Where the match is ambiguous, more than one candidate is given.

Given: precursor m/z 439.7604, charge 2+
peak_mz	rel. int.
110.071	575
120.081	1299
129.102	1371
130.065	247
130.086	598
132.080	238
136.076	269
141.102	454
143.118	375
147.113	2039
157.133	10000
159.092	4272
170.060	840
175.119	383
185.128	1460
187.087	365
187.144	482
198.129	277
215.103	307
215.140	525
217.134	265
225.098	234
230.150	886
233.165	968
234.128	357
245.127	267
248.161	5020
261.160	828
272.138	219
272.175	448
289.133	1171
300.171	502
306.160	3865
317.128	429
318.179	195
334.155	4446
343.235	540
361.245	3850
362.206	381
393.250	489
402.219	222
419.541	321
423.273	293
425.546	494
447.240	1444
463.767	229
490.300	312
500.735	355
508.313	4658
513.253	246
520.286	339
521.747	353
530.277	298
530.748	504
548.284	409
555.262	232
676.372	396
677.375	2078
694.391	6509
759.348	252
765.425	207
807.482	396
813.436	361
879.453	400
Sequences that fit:
1. ALWFLTK | very strong
Mods: none
Monoisotopic mass: 877.5062 Da
Matched intensity: 79%
Bond coverage: 6 of 6
Measured neutral mass: 877.506 Da
Stretches of unproven order: none
Matched peaks: 120.081 = imm. F | 129.102 = y1-H2O+ | 130.086 = y1-NH3+ | 147.113 = y1+ | 157.133 = a2+ | 159.092 = imm. W | 185.128 = b2+ | 187.144 = internal LT-CO | 215.140 = internal LT | 230.150 = y2-H2O+ | 233.165 = internal FL-CO | 248.161 = y2+ | 261.160 = internal FL | 272.175 = internal LW-CO | 300.171 = internal LW | 306.160 = internal WF-CO | 334.155 = internal WF | 343.235 = y3-H2O+ | 361.245 = y3+ | 362.206 = internal FLT | 447.240 = internal LWF | 490.300 = y4-H2O+ | 508.313 = y4+ | 548.284 = internal WFLT | 694.391 = y5+ | 807.482 = y6+

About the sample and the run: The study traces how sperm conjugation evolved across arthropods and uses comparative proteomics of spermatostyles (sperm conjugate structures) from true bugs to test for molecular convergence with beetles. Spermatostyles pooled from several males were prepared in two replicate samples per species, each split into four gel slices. The digestion used trypsin. Note that the instrument was Orbitrap Fusion Lumos.